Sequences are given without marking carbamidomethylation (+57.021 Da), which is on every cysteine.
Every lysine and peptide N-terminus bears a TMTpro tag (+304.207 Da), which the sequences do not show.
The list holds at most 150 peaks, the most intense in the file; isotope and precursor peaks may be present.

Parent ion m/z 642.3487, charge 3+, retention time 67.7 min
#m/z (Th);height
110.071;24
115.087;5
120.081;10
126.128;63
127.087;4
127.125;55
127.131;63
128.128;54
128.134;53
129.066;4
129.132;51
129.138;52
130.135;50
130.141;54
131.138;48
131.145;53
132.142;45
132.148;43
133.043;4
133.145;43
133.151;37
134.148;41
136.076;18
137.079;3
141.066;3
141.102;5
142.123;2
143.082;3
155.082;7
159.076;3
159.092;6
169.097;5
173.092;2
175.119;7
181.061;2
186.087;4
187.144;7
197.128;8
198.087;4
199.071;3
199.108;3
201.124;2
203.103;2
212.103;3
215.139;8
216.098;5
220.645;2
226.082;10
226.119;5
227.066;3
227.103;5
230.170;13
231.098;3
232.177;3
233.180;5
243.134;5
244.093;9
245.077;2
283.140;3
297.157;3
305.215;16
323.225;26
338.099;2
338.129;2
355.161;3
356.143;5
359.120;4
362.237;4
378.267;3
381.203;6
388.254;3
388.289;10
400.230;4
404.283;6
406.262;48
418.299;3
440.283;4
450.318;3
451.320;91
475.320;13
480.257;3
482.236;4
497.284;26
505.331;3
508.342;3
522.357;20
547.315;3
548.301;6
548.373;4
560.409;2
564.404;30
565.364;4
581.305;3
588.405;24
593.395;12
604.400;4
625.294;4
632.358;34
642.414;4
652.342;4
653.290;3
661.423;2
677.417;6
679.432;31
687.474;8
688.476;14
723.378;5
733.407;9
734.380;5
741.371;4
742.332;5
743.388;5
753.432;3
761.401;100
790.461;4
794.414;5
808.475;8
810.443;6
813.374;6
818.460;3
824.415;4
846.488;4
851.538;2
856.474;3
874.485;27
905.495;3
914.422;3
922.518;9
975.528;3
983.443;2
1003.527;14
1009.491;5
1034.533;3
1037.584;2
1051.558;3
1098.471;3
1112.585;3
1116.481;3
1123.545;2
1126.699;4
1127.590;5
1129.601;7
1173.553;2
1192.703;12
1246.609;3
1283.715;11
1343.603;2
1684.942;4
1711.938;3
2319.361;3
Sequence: TPEELENEDLK
Estimated confidence: 99%
Not ruled out: n/a
Mods: only the fixed ones | Chemical formula: C71[13C]14H139N15[15N]4O30 | Theoretical neutral mass: 1924.0286 Da | Matched intensity: 71% | Bond coverage: 9 of 10
Marked peaks:
mz,ion
761.401,b4
451.320,y1
126.128,reporter ion
127.131,reporter ion
127.125,reporter ion
130.141,reporter ion
128.128,reporter ion
128.134,reporter ion
131.145,reporter ion
129.138,reporter ion
129.132,reporter ion
130.135,reporter ion
406.262,b1
131.138,reporter ion
132.142,reporter ion
133.145,reporter ion
132.148,reporter ion
134.148,reporter ion
133.151,reporter ion
632.358,b3
679.432,y3
564.404,y2
874.485,b5
305.215,cleaved tag
1003.527,b6
475.320,a2
226.082,internal EN-H2O
922.518,y5
733.407,a4
244.093,internal EN
215.139,internal EL-CO
808.475,y4
743.388,b4-H2O
227.103,internal PE
216.098,internal EN-CO
243.134,internal EL
356.143,internal PEE
790.461,y4-H2O
846.488,a5
359.120,internal NED
856.474,b5-H2O
378.267,a1
905.495,y5-NH3
1246.609,b8
199.108,internal PE-CO
227.066,internal ED-H2O
1034.533,y6-NH3
975.528,a6
1051.558,y6
661.423,y3-H2O
245.077,internal ED

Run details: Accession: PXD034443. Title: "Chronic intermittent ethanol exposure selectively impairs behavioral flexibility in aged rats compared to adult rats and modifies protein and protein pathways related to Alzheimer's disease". Material from Rattus norvegicus was analysed. Sample details: material: hippocampus; time: young adult (8 weeks old at start); tmt mix: ethanol gavage and water gavage rats; fraction: 9. Digestion was done with trypsin. Data were collected on Q Exactive HF.